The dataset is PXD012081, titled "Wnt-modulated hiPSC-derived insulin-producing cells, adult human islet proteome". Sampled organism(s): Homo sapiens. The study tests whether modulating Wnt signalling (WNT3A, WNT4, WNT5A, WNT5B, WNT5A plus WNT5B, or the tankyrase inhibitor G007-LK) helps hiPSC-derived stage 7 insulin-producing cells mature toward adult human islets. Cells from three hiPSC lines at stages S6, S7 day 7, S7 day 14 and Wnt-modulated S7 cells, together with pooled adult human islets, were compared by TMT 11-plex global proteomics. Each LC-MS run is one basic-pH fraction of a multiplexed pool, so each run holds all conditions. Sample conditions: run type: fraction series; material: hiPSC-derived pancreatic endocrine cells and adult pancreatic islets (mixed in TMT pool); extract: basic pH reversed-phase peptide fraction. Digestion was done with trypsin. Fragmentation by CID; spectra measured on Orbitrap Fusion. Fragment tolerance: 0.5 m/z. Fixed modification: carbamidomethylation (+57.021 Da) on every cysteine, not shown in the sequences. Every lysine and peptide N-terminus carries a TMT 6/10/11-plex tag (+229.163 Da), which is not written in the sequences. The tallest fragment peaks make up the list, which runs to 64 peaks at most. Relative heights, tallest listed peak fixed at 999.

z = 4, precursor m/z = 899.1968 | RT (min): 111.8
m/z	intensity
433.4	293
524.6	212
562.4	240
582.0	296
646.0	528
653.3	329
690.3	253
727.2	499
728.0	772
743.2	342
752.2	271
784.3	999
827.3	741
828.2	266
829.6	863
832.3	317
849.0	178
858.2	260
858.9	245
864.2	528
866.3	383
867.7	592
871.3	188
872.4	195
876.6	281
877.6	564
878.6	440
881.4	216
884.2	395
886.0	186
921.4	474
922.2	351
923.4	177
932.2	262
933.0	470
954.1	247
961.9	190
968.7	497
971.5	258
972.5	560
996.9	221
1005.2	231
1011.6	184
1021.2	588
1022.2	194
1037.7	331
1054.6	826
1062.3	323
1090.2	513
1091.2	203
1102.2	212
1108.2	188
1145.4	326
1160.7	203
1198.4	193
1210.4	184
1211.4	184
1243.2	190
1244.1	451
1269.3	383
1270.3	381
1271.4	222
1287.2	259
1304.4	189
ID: QGS(ph)PDQVSPVSEMTSTSLYQDKQEGK (confidence 80%)
Precursor neutral mass: 3592.758 Da
Annotation: 433.4 [y2], 524.6 [y5²⁺], 562.4 [y3], 582.0 [y6²⁺ or b3], 646.0 [y7²⁺], 690.3 [y4], 829.6 [y18³⁺], 961.9 [b16-H2O²⁺], 972.5 [y13²⁺ or y22³⁺], 1037.7 [y14²⁺], 1102.2 [y15²⁺], 1145.4 [y16²⁺], 1244.1 [y18²⁺], 1287.2 [y19²⁺], 1304.4 [b10]